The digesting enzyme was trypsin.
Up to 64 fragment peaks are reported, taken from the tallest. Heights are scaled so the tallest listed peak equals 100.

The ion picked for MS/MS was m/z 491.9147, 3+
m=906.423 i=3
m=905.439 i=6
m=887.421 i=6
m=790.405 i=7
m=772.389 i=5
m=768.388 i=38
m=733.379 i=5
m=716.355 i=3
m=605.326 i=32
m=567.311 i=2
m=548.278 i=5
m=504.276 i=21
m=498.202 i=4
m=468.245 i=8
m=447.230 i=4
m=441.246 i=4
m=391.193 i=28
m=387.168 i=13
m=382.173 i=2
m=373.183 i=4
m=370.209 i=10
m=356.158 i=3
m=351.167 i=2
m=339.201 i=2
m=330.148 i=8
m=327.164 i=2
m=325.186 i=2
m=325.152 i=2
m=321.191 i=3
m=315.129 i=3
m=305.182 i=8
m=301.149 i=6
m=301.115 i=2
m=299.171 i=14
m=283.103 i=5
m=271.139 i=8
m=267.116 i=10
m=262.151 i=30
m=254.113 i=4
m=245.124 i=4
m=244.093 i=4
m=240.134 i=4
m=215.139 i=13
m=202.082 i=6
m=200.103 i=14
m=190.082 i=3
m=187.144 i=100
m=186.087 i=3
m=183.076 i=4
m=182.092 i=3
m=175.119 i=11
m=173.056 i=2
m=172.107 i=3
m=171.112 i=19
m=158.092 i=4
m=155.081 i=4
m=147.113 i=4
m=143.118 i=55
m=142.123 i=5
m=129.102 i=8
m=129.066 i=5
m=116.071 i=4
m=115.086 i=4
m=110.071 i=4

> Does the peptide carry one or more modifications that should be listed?
No, none to report.

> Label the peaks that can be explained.
175.12 y1; 262.15 y2; 391.19 y3; 504.28 y4; 605.33 y5; 733.38 y6; 790.41 y7; 905.44 y8; 171.11 b2; 299.17 b3; 370.21 b4; 441.25 b5; 158.09 y1-NH3; 245.12 y2-NH3; 373.18 y3-H2O; 716.36 y6-NH3; 772.39 y7-H2O; 887.42 y8-H2O; 143.12 a2; 172.11 int(QA-CO); 173.06 int(DG); 186.09 int(GQ); 187.14 int(TL-CO); 200.10 int(QA); 215.14 int(TL); 244.09 int(QD); 271.14 int(QAA); 301.12 int(QDG); 315.13 int(AQD)

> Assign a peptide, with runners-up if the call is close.
AVQAAQDGQTLESR
How sure: 0.99
Next best: nothing close

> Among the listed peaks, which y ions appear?
y1, y2, y3, y4, y5, y6, y7 and y8.

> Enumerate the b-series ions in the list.
b2, b3, b4 and b5.